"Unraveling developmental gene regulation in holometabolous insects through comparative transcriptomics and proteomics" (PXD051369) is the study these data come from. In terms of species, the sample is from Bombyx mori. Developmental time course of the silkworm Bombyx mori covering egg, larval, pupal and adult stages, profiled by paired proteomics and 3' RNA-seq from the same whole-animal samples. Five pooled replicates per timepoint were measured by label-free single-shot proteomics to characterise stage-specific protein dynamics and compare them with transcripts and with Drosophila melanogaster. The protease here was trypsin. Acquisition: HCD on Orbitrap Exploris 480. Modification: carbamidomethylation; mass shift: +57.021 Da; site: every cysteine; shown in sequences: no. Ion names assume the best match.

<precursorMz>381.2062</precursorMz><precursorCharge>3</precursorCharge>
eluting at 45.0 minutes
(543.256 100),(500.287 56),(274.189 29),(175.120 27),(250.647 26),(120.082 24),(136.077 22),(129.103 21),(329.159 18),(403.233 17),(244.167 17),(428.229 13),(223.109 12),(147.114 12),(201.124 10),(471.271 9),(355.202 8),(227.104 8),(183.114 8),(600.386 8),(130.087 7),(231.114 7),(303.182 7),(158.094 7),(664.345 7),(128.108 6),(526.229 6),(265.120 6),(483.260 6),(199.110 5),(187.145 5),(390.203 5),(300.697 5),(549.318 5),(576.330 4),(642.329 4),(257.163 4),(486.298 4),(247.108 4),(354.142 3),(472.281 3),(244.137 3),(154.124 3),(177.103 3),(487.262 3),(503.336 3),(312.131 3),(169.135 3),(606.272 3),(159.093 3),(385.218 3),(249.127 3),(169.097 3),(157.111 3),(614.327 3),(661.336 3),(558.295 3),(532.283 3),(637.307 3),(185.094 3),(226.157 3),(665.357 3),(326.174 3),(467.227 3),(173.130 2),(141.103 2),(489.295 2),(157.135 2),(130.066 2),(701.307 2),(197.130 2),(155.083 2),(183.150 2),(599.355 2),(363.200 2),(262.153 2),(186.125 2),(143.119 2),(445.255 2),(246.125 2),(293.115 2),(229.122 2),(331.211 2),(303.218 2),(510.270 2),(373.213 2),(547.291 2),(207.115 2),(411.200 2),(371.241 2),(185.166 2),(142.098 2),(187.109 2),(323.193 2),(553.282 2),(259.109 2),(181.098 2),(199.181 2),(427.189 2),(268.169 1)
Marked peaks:
  175.120 y(1) +R
  274.189 y(2) +V
  403.233 y(3) +E
  500.287 y(4) +P
  250.647 y(4)^2+
  599.355 y(5) +V
  329.159 b(3) +RGD
  428.229 b(4) +V
  543.256 b(5) +D
  642.329 b(6) +V
  157.111 y(1)-18
  158.094 y(1)-17
  257.163 y(2)-17
  385.218 y(3)-18
  483.260 y(4)-17
  312.131 b(3)-17
  411.200 b(4)-17
  526.229 b(5)-17
  614.327 a(6)
  169.135 internal VP-28
  197.130 internal VP
  199.110 internal PE-28
  201.124 internal EV-28
  227.104 internal PE
  229.122 internal EV
  326.174 internal VPE
Candidates, best first:
* RGDVDVPEVR, 99%
Precursor mass error: +7.0 ppm
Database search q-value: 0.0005
Residues the ladder does not order: R1-D3